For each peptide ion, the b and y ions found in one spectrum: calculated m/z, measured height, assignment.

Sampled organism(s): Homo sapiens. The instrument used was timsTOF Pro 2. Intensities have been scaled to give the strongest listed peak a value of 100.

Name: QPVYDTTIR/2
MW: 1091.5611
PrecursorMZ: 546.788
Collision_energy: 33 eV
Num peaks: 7
288.203 76 y2
389.251 60 y3
490.298 77 y4
605.325 55 y5
768.389 70 y6
867.457 100 y7
964.510 24 y8

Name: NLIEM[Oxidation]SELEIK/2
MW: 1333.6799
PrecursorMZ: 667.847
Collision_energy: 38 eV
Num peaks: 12
228.134 41 b2
341.218 65 b3
389.239 52 y3
502.324 50 y4
617.296 40 b5
631.366 56 y5
718.398 54 y6
833.371 42 b7
865.434 99 y7
946.455 27 b8
994.476 100 y8
1107.560 97 y9

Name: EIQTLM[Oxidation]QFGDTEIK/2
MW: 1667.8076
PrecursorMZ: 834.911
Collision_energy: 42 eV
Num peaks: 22
243.134 28 b2
260.197 40 y2
371.193 50 b3
389.239 24 y3
472.240 14 b4
490.287 30 y4
585.324 30 b5
605.314 24 y5
662.336 65 y6
732.360 32 b6
809.404 82 y7
860.418 29 b7
937.463 72 y8
1007.487 25 b8
1064.508 19 b9
1084.498 100 y9
1179.535 3 b10
1197.582 8 y10
1280.583 21 b11
1298.630 20 y11
1426.688 20 y12
1522.709 3 b13